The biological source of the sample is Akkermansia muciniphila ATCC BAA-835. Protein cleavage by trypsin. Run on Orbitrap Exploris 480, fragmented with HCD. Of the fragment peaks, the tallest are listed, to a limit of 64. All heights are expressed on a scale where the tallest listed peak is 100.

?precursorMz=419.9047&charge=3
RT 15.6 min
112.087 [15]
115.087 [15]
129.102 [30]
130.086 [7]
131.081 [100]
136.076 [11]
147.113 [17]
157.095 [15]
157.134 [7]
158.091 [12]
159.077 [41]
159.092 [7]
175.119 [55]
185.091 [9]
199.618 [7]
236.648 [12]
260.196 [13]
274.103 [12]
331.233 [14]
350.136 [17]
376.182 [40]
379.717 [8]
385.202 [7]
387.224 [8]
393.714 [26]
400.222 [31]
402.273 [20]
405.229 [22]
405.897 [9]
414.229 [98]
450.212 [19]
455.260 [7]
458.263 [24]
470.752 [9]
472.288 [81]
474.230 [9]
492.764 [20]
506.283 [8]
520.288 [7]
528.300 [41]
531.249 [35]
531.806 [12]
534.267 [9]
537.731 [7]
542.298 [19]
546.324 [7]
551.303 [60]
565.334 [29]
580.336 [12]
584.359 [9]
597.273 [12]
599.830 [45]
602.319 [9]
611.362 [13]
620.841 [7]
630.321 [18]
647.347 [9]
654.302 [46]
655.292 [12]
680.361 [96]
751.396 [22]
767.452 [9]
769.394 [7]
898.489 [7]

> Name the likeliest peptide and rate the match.
RWMGVRPTVR, probability 99%

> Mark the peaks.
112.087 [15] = Imm-R-NH3
115.087 [15] = ?
129.102 [30] = ?
130.086 [7] = ?
131.081 [100] = ?
136.076 [11] = ?
147.113 [17] = ?
157.095 [15] = ?
157.134 [7] = ?
158.091 [12] = y1-NH3
159.077 [41] = ?
159.092 [7] = Imm-W
175.119 [55] = y1
185.091 [9] = ?
199.618 [7] = ?
236.648 [12] = y4^2+
260.196 [13] = ?
274.103 [12] = ?
331.233 [14] = ?
350.136 [17] = ?
376.182 [40] = ?
379.717 [8] = ?
385.202 [7] = b6-NH3^2+
387.224 [8] = ?
393.714 [26] = b6^2+
400.222 [31] = ?
402.273 [20] = ?
405.229 [22] = ?
405.897 [9] = ?
414.229 [98] = precursor-NH3^3+
450.212 [19] = ?
455.260 [7] = y4-NH3
458.263 [24] = y8^2+
470.752 [9] = ?
472.288 [81] = y4
474.230 [9] = b3
492.764 [20] = b8^2+
506.283 [8] = ?
520.288 [7] = ?
528.300 [41] = ?
531.249 [35] = b4
531.806 [12] = ?
534.267 [9] = ?
537.731 [7] = ?
542.298 [19] = b9^2+
546.324 [7] = ?
551.303 [60] = y9^2+
565.334 [29] = ?
580.336 [12] = ?
584.359 [9] = ?
597.273 [12] = ?
599.830 [45] = ?
602.319 [9] = a5
611.362 [13] = y5-NH3
620.841 [7] = ?
630.321 [18] = b5
647.347 [9] = ?
654.302 [46] = ?
655.292 [12] = ?
680.361 [96] = ?
751.396 [22] = ?
767.452 [9] = y7-NH3
769.394 [7] = b6-NH3
898.489 [7] = y8-NH3

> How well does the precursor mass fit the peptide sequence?
Expected m/z 419.9048; deviation -0.1 ppm.

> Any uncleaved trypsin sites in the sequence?
Count: 1. Location: after R1.